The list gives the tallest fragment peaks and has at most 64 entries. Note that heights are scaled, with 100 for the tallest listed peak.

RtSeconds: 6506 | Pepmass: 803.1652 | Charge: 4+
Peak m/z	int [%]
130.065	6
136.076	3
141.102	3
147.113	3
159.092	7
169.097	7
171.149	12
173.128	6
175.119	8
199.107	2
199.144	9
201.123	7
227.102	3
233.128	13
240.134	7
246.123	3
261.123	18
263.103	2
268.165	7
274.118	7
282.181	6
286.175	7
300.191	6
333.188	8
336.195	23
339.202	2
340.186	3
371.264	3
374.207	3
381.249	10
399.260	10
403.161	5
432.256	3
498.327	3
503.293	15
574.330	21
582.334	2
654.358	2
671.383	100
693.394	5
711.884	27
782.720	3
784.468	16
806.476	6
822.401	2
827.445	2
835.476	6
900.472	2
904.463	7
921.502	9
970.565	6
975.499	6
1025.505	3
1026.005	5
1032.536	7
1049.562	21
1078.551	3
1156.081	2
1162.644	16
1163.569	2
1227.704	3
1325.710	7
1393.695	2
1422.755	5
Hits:
* VVSLVSWELFDEQSEAYKESVLPAAVSAR: 0.99
Mods: none
Explained intensity: 65%
Backbone bonds with an ion: 14 of 28
Protein: transketolase (KK1_021159, A0A151UC86)
Residues: 551-579
Organism: Cajanus cajan
Annotation:
ion	m/z
y1	175.119
y3	333.188
y4	432.256
y5	503.293
y6	574.330
y7	671.383
y7^2+	336.195
y8	784.468
y10	970.565
y12	1227.704
y19^2+	1025.505
y26^3+	975.499
b2	199.144
b3	286.175
b4	399.260
b5	498.327
y7-NH3	654.358
b3-H2O	268.165
b4-H2O	381.249
a2	171.149
a4	371.264
int(PA-CO)	141.102
int(PA)	169.097
int(SL-CO)	173.128
int(SL)	201.123
int(PAA)	240.134
int(SW-CO)	246.123
int(FD)	263.103
int(SW)	274.118
int(LPA)	282.181
int(VSL)	300.191
int(PAAV)	339.202
int(SWE)	403.161
imm Y	136.076
imm W	159.092
y19^2+ M+1	1026.005

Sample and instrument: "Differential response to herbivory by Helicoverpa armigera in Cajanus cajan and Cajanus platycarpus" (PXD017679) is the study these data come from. This sample is of Cajanus cajan origin. Experimental condition: material: leaf. The protein sample was treated with trypsin for digestion. The mass spectrometer used for acquisition was Q Exactive HF.